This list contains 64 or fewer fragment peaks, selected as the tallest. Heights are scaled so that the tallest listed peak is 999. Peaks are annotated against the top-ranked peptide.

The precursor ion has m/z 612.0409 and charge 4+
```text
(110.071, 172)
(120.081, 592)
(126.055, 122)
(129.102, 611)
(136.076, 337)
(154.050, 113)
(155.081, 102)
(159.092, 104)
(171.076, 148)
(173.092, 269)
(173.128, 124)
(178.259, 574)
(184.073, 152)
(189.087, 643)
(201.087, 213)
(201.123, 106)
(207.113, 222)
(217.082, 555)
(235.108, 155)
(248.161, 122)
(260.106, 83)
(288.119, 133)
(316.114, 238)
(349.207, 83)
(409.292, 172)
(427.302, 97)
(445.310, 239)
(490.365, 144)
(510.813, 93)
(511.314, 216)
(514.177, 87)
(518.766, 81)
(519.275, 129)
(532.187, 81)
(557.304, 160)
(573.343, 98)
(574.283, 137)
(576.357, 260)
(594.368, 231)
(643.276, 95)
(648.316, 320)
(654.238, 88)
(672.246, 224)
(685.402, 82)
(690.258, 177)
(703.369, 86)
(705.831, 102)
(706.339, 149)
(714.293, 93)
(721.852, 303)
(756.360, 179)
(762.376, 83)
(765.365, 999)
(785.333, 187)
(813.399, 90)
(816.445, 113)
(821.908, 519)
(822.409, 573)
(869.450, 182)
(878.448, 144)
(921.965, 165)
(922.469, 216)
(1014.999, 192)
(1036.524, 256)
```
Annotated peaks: 248.161 y2; 349.207 y3; 557.304 y5; 685.402 y6; 816.445 y7; 1036.524 y9; 518.766 y9++; 648.316 y11++; 721.852 y12++; 765.365 y13++; 821.908 y14++; 878.448 y15++; 921.965 y16++; 1014.999 y18++; 217.082 b2; 288.119 b3; 532.187 b5; 690.258 b7; 574.283 y10-NH3++; 756.360 y13-H2O++; 813.399 y14-NH3++; 869.450 y15-H2O++; 514.177 b5-H2O; 672.246 b7-H2O; 785.333 b8-H2O; 189.087 a2; 155.081 int. AT-H2O; 173.092 int. AT; 173.128 int. SL-CO; 201.087 int. EA; 201.123 int. SL; 207.113 int. SF-CO; 235.108 int. SF; 260.106 int. MQ; 316.114 int. AED; 110.071 Imm-H; 120.081 Imm-F; 136.076 Imm-Y; 822.409 y14++ iso1; 922.469 y16++ iso1
Top candidate: SEAEDASLLSFMQGYMKHATKT (prob. 0.99)
Precursor mass error: -0.3 ppm; Bond coverage: 16 of 21; From protein: Apolipoprotein C-III (APOC3, P02656); Taxon: Homo sapiens; Order taken from the database: S1-E2, M12-Q13, G14-Y15, H18-A19, K21-T22

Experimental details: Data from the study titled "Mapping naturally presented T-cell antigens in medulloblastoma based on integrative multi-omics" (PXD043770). Organism of origin: Homo sapiens. Sample conditions: material: brain tumor tissue; clinical group: medulloblastoma; extract: HLA class II immunoprecipitation (Tü39 and L243). These peptides were analyzed without prior protease digestion. Instrument used: Orbitrap Fusion Lumos. Fragmentation used: HCD.